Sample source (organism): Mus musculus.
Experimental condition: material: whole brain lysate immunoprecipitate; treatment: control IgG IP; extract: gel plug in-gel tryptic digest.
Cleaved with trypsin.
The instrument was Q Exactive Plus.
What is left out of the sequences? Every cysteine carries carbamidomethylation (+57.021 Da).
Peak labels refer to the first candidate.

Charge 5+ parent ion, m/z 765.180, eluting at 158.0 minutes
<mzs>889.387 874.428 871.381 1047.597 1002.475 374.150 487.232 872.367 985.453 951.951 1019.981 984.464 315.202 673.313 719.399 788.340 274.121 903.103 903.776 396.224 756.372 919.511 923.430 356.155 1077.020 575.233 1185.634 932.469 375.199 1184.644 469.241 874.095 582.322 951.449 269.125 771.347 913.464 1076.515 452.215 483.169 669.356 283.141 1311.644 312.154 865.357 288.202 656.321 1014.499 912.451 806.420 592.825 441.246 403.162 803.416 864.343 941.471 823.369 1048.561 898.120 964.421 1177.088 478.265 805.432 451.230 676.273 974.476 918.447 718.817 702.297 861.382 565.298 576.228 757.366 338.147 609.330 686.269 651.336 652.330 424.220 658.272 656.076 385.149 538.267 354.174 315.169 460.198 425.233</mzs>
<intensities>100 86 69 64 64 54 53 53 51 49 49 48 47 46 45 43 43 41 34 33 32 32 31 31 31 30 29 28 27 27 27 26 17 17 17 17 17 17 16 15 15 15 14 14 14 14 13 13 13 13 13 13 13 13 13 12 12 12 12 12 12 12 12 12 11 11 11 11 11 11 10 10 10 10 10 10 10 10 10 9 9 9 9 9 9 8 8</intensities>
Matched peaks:
315.202  y(3)+
478.265  y(4)+
719.399  y(6)+
1184.644  y(11)+
592.825  y(11)++
951.449  y(17)++
1019.981  y(18)++
1076.515  y(19)++
874.095  y(24)+++
903.103  y(25)+++
374.150  b(3)+
487.232  b(4)+
673.313  b(5)+
788.340  b(6)+
889.387  b(7)+
1002.475  b(8)+
871.381  b(7)-H2O+
872.367  b(7)-NH3+
984.464  b(8)-H2O+
985.453  b(8)-NH3+
974.476  a(8)+
269.125  internal PGN
274.121  internal CL
315.169  internal NSL
356.155  internal SPGN
385.149  internal WDT-H2O
403.162  internal WDT
460.198  internal CLW
469.241  internal PGNSL
582.322  internal PGNSLI
1077.020  y(19)++ isotope
Ranked matches:
1) NVCLWDTLISPGNSLIHGFTCHDHGATVLQYAPK | 0.99
Chemical formula: C170H257N47O50S2 | Calculated monoisotopic mass: 3820.8454 Da | Backbone bonds with an ion: 15 of 33 | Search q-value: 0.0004 | Precursor neutral mass: 3820.864 Da